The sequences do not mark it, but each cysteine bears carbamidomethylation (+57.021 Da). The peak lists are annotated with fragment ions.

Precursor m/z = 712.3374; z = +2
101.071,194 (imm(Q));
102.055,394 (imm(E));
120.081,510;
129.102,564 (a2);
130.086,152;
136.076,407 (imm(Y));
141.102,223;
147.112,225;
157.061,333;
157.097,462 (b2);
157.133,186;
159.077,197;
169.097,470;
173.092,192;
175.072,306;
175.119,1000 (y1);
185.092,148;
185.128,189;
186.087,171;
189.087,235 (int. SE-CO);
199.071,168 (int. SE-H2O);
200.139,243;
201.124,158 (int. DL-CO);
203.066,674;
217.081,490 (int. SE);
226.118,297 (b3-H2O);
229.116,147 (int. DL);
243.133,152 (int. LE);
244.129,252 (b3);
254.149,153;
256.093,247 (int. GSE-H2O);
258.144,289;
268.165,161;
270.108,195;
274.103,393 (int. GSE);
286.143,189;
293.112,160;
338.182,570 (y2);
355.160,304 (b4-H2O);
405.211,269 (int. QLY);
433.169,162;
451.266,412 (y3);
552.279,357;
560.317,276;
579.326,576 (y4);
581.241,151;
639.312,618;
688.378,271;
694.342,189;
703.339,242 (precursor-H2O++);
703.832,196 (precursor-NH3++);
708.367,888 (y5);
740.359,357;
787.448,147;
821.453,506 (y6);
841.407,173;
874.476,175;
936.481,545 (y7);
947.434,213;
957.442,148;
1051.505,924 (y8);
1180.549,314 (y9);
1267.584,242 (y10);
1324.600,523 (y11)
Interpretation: VGSEDDLEQLYR
Certainty: 99%
Chemical formula: C60H94N16O24
Monoisotopic mass: 1422.6627 Da
Bonds covered: 11 of 11
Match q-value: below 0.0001
Order not fixed by the main ion series: none

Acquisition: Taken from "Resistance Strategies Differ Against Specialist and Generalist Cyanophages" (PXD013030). Proteolytic enzyme: trypsin. The instrument was Q Exactive, and the fragmentation method was HCD.